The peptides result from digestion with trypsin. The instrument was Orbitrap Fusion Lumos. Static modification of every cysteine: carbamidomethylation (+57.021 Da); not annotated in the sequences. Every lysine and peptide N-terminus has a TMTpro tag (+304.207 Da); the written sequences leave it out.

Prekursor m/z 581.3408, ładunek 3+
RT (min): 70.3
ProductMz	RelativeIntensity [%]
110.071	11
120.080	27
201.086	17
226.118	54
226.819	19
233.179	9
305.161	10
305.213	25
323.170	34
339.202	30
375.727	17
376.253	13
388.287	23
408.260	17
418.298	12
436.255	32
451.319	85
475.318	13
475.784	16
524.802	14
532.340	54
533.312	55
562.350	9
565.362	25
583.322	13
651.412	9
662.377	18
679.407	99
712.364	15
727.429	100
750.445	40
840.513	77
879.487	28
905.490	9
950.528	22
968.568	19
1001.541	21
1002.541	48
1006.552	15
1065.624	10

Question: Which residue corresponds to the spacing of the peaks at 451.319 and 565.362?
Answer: Gap: 114.043 | Match: asparagine (N) | Residue mass: 114.043

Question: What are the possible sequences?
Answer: {"AVGFAEALNNK": 0.99}

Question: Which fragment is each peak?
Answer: 451.319 y1 | 565.362 y2 | 376.253 b1 | 475.318 b2 | 532.340 b3 | 679.407 b4 | 750.445 b5 | 879.487 b6 | 950.528 b7 | 662.377 y3-NH3 | 651.412 a4 | 120.080 imm F | 305.213 tag ion

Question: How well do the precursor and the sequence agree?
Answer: The calculated value is m/z 581.3413, and the resulting error is -0.8 ppm.

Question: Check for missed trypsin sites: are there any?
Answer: It has none.

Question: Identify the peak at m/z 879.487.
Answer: m/z 879.487 represents b6, namely the first 6 residues (AVGFAE), charge 1+.

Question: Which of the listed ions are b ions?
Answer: b1, b2, b3, b4, b5, b6 and b7.